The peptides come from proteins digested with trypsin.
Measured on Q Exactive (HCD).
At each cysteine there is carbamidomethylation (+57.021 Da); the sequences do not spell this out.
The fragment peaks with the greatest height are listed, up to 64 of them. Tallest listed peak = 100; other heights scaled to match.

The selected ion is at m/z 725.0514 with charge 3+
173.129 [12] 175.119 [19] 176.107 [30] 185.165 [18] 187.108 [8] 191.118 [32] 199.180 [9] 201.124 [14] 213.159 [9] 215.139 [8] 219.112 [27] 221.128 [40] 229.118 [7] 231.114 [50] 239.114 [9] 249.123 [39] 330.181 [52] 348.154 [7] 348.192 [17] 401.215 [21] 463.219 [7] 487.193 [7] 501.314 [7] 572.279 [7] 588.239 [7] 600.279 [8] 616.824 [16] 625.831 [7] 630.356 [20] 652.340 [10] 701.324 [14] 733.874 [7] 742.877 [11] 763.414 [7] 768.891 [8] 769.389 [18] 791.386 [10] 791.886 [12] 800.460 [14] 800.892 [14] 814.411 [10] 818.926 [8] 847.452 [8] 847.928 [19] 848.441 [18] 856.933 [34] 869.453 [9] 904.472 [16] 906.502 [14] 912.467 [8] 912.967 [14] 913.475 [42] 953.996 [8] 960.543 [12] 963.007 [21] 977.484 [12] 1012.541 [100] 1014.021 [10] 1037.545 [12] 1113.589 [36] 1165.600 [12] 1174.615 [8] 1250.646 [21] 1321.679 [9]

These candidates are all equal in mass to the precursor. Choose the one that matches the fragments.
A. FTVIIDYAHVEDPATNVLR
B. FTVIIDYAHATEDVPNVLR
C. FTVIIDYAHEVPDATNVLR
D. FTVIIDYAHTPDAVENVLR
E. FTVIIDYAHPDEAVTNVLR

FTVIIDYAHTPDAVENVLR, option D. How many b and y ions match? 12 for A, 13 for B, 12 for C, 15 for D and 13 for E.

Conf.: 99%
Ion assignments: 1012.541: y9 | 330.181: b3-H2O | 231.114: b2-H2O | 913.475: y16^2 | 221.128: a2 | 249.123: b2 | 1113.589: y10 | 856.933: y15^2 | 1250.646: y11 | 963.007: y17^2 | 630.356: y5 | 175.119: y1 | 847.928: y15-H2O^2 | 185.165: internal-VI-CO | 348.192: b3 | 616.824: y11-H2O^2 | 904.472: y16-H2O^2 | 201.124: internal-TV | 800.460: y7 | 791.886: y14-H2O^2+i | 173.129: internal-TV-CO | 742.877: y13^2 | 652.340: y12-H2O^2 | 791.386: y14-H2O^2 | 239.114: internal-HT | 213.159: internal-VI | 1321.679: y12 | 953.996: y17-H2O^2 | 463.219: internal-IDYA | 501.314: y4 | 733.874: y13-H2O^2 | 625.831: y11^2 | 229.118: internal-ID | 487.193: internal-DYAH